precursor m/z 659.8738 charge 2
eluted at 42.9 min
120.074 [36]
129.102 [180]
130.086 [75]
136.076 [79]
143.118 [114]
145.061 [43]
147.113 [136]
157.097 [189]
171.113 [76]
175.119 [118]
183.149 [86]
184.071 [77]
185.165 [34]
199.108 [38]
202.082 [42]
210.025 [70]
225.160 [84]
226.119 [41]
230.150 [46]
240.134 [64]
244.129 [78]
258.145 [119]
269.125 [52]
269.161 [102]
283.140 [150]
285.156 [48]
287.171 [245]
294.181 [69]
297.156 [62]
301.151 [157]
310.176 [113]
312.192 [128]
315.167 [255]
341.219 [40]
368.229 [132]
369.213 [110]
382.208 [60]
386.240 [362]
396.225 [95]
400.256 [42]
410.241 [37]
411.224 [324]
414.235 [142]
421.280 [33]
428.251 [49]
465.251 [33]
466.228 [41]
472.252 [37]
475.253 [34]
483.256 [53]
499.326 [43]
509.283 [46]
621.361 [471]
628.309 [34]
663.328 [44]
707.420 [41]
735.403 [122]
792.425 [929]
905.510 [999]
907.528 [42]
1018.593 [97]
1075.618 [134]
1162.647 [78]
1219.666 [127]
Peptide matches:
* VGSGIIGNPITYK 0.99
Modifications: none; Mass error: +2.9 ppm; Explained intensity: 78%; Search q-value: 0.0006; Protein match: Methanol dehydrogenase (MELA_00916, A0A564ZHB1); Precursor neutral mass: 1317.733 Da
Fragment ions: 129.102 a2; 130.086 y1-NH3; 136.076 Y immonium; 143.118 internal GI-CO; 145.061 internal GS; 147.113 y1; 157.097 b2; 171.113 internal GI; 184.071 internal GSG-H2O; 202.082 internal GSG; 226.119 b3-H2O; 240.134 internal SGI-H2O; 244.129 b3; 258.145 internal SGI; 269.125 internal GNP; 283.140 b4-H2O; 285.156 internal IGN; 294.181 internal PIT-H2O; 301.151 b4; 310.176 y2; 312.192 internal PIT; 315.167 internal GSGI; 341.219 internal GIIG; 382.208 internal IGNP; 386.240 a5; 396.225 b5-H2O; 411.224 y3; 414.235 b5; 475.253 internal PITY; 621.361 y5; 735.403 y6; 792.425 y7; 905.510 y8; 1018.593 y9; 1075.618 y10; 1162.647 y11; 1219.666 y12

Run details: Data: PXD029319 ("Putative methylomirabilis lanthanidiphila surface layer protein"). The sample material stems from Candidatus Methylomirabilis lanthanidiphila. Sample details: material: enriched S-layer patches from bioreactor enrichment culture; medium: nitrite mineral medium with methane; extract: S-layer enrichment (SDS boiling, ultracentrifugation). Digestion protease: trypsin. The measurements were made on Q Exactive.